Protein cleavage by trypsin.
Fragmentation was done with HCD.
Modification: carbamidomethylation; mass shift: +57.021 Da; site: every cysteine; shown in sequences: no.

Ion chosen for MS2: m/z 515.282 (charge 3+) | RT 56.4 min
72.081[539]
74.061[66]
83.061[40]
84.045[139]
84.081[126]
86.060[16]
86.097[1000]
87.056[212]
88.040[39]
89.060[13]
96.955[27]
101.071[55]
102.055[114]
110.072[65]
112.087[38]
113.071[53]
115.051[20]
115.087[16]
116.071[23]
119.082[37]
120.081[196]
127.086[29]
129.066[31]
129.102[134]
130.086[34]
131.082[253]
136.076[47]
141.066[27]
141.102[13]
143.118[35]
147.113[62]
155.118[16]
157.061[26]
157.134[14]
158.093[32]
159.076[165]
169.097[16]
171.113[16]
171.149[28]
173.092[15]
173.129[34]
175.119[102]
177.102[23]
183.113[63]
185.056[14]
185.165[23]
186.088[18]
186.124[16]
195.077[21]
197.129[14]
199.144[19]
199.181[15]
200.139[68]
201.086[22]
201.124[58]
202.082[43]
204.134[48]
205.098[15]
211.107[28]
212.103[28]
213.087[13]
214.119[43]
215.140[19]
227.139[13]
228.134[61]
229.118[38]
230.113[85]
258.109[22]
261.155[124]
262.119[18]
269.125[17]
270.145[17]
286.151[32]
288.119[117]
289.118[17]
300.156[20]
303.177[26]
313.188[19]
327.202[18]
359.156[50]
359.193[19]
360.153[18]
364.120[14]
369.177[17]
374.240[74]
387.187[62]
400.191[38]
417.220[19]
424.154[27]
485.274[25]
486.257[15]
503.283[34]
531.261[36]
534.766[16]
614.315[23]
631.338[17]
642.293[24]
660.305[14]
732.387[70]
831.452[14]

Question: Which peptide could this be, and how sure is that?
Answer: SAEVVNLVTQELGGK 0.98

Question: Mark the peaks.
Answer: 86.10 (imm. L/I), 72.08 (imm. V), 131.08 (y3^2), 87.06 (imm. N), 159.08 (b2), 84.05 (imm. E-18), 129.10 (y1-18), 84.08 (imm. K-17), 261.16 (y3), 288.12 (b3), 102.06 (imm. E), 230.11 (internal-TQ), 374.24 (y4), 732.39 (y7), 200.14 (internal-NL-28), 74.06 (y1^2), 183.11 (internal-VT-18), 147.11 (y1), 387.19 (b4), 228.13 (internal-NL), 201.12 (internal-VT), 101.07 (imm. Q), 359.16 (internal-TQE), 204.13 (y2), 214.12 (internal-VN), 229.12 (internal-EV), 143.12 (internal-LG-28), 130.09 (y1-17), 503.28 (y5), 173.13 (internal-VT-28), 171.15 (internal-VV-28), 211.11 (internal-EV-18), 212.10 (internal-TQ-18), 141.07 (b2-18), 485.27 (y5-18), 614.32 (y6-17), 201.09 (internal-AE), 258.11 (internal-QE), 115.05 (internal-GG), 300.16 (internal-AEV), 199.14 (internal-VV), 313.19 (internal-VVN), 359.19 (a4), 327.20 (internal-VNL), 369.18 (b4-18), 631.34 (y6), 186.12 (y2-18), 171.11 (internal-LG), 173.09 (internal-AE-28), 486.26 (b5), 831.45 (y8)

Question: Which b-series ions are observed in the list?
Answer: b2, b3, b4 and b5.

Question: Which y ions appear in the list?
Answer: y1, y2, y3, y4, y5, y6, y7 and y8.

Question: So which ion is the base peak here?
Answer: It is imm. L/I at m/z 86.097: the immonium ion of leucine or isoleucine.

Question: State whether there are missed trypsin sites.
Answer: No missed sites.